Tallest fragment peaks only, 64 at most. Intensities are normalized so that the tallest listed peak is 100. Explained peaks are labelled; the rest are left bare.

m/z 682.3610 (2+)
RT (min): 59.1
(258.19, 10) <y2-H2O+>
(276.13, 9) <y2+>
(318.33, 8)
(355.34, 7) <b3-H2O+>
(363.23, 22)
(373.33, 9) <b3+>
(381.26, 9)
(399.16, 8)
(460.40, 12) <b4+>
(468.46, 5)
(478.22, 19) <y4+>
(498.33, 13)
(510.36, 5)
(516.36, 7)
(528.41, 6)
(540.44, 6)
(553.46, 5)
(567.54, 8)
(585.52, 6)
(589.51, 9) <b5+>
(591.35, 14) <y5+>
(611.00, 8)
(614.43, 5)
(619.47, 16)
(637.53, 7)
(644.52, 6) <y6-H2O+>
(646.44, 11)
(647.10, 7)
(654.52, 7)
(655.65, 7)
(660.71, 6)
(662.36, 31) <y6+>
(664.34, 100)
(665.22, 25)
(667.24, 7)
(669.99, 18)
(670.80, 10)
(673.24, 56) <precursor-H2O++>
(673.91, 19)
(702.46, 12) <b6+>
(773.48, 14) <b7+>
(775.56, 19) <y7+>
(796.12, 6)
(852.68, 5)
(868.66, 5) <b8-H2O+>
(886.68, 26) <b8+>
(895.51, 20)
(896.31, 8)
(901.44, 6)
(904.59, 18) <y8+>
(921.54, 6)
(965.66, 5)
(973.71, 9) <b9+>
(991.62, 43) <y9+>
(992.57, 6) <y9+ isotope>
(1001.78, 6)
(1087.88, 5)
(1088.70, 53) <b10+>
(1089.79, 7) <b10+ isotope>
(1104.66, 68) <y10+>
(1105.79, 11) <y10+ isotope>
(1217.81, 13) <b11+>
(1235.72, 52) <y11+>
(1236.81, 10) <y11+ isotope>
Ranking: {"KMLSEIAISDEK": "99%"}
Mods: none | Error: +0.7 ppm | Backbone bonds with an ion: 11 of 11 | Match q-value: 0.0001 | Measured neutral mass: 1362.707 Da | Order not shown by the fragments: none

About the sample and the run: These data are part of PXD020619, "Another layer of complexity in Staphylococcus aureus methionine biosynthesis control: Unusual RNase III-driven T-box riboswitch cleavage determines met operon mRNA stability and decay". Species of origin: Staphylococcus aureus subsp. aureus str. Newman. Protease for the digest: trypsin. Fragmentation | CID. Fragment m/z values are accurate only to about 0.5.